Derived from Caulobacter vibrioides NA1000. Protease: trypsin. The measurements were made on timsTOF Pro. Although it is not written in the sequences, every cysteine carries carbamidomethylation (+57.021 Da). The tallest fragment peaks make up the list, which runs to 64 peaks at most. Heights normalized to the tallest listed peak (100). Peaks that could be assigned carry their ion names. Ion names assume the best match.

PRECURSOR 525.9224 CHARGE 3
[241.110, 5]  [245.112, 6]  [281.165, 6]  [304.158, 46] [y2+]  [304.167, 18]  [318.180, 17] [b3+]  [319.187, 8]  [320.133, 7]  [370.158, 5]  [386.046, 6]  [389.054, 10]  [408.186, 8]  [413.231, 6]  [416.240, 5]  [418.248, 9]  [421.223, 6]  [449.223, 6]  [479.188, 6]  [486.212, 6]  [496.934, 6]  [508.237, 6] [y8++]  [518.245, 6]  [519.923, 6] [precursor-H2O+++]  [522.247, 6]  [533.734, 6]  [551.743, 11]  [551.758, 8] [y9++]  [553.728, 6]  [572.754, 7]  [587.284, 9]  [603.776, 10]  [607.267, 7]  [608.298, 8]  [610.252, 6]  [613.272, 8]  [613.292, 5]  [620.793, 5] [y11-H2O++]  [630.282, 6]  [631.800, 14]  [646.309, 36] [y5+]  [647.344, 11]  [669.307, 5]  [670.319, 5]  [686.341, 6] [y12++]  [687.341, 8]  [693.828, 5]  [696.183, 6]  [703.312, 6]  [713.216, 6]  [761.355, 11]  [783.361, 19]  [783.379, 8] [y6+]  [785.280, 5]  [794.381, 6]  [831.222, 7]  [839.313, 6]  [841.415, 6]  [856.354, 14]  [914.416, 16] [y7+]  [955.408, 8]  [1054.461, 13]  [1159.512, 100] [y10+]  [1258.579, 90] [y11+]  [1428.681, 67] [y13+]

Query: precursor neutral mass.
Taking the proton mass 1.00728 off the m/z and then multiplying by 3 gives 1574.745 Da.

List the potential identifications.
FGLVGSTMHQVDER
Confidence: near certain, 99%

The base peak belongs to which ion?
The ion y10+ accounts for m/z 1159.512: the last 10 residues (GSTMHQVDER), charge 1+.

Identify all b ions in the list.
b3.